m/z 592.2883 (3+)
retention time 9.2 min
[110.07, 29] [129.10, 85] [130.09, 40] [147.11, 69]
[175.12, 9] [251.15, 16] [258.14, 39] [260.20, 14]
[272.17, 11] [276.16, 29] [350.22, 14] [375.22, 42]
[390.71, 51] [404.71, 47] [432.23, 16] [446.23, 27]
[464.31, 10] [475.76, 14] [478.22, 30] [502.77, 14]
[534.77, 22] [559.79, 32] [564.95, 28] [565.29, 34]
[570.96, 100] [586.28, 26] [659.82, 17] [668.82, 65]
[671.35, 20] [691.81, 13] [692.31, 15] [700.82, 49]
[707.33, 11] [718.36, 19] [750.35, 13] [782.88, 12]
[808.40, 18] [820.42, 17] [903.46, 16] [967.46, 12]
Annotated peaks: 147.11: y1 +K, 276.16: y2 +E, 375.22: y3 +V, 707.33: y5 +NW(diox), 820.42: y6 +I, 967.46: y7 +M(ox), 671.35: b5, 808.40: b6 +H, 404.71: b6^2, 478.22: b7^2 +M(ox), 534.77: b8^2 +I, 700.82: b10^2 +NW(diox), 750.35: b11^2 +V, 129.10: y1-H2O, 130.09: y1-NH3, 258.14: y2-H2O, 903.46: y7-CH4SO, 691.81: b10-H2O^2, 692.31: b10-NH3^2, 570.96: precursor-CH4SO^3, 586.28: precursor-H2O^3, 110.07: immonium H
Rank 1: RKEQEHM(ox)INW(diox)VEK
Confidence: probable, 90%
Mods: oxidation on M7 and dioxidation on W10
Formula: C75H119N23O25S
Precursor error: -2.1 ppm
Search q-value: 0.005
Protein match: ATP synthase peripheral stalk subunit b, mitochondrial (ATP5PB, P24539)
Location: 209-221
Taxon: Homo sapiens
Order taken from the database: R1-E5, N9-W10

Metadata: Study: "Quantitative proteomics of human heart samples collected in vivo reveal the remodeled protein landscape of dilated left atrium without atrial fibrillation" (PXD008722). Sample organism: Homo sapiens. Recorded for this sample: material: right atrium biopsy; clinical group: mitral valve regurgitation; fraction: 7. The digest was prepared with trypsin. Fragmentation by HCD; spectra measured on Q Exactive.